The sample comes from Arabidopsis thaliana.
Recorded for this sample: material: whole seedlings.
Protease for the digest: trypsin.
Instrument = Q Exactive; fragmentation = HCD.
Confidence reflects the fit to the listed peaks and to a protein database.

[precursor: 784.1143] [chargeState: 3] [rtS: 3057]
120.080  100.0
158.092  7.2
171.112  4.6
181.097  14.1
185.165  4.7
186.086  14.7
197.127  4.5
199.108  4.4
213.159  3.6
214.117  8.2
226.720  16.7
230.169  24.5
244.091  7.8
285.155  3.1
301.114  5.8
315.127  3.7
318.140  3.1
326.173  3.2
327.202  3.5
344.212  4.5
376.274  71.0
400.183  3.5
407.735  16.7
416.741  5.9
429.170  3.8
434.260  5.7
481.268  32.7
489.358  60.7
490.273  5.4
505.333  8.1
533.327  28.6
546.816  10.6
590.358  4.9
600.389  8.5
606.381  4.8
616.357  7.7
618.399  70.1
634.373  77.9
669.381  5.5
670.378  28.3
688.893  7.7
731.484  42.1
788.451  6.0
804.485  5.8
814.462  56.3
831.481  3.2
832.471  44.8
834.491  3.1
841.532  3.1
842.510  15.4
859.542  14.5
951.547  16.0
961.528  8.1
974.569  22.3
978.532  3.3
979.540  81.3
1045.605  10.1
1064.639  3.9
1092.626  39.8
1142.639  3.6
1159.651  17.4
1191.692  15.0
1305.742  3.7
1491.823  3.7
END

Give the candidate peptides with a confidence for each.
(+229.16)-FGVTPTFLVNADQLEIK(+229.16)
ID confidence: very strong

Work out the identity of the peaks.
120.080 is immonium F, 158.092 is internal NA-CO, 171.112 is internal TP-CO, 181.097 is internal TP-H2O, 185.165 is internal LV-CO, 186.086 is internal NA, 199.108 is internal TP, 213.159 is internal LV, 214.117 is internal VN, 230.169 is whole tag, 244.091 is internal DQ, 285.155 is internal VNA, 301.114 is internal NAD, 315.127 is internal ADQ, 327.202 is internal LVN, 376.274 is y1+, 400.183 is internal VNAD, 429.170 is internal NADQ, 434.260 is b2+, 489.358 is y2+, 505.333 is a3+, 533.327 is b3+, 600.389 is y3-H2O+, 606.381 is a4+, 618.399 is y3+, 634.373 is b4+, 731.484 is y4+, 804.485 is a6+, 814.462 is b6-H2O+, 832.471 is b6+, 841.532 is y5-H2O+, 842.510 is y5-NH3+, 859.542 is y5+, 951.547 is a7+, 961.528 is b7-H2O+, 974.569 is y6+, 979.540 is b7+, 1045.605 is y7+, 1064.639 is a8+, 1092.626 is b8+, 1159.651 is y8+, 1191.692 is b9+, 1305.742 is b10+

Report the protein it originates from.
Ferredoxin-dependent glutamate synthase 1, chloroplastic/mitochondrial (GLU1, Q9ZNZ7), residues 1050 to 1066 (shared; other genes: 5).